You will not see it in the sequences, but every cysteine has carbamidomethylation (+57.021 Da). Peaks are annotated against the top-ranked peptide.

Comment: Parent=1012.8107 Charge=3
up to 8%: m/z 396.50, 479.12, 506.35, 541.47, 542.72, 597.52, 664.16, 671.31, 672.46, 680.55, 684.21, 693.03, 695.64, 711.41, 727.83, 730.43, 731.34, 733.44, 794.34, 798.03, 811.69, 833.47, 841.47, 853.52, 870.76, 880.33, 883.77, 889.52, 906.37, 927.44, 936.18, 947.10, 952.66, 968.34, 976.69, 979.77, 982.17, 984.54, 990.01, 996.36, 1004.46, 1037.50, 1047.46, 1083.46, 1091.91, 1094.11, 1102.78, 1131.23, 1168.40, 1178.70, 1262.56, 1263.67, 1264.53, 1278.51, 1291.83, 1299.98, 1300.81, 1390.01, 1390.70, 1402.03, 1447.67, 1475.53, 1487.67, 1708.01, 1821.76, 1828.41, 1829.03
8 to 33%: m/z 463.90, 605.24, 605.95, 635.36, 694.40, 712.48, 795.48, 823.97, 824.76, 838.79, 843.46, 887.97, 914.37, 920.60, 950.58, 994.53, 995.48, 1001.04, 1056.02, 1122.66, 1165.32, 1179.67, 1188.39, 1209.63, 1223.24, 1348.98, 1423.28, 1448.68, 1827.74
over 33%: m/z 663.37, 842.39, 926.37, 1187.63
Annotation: none
Proposed peptides: unassigned
Measured neutral mass: 3035.410 Da

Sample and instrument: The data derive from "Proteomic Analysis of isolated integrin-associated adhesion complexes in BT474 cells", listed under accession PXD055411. The sample was prepared from Homo sapiens. The sample: strain: BT474; material: isolated integrin-associated adhesion complexes. Mass spectrometer: LTQ FT. Fragment masses are of low resolution, good to about 0.5 m/z.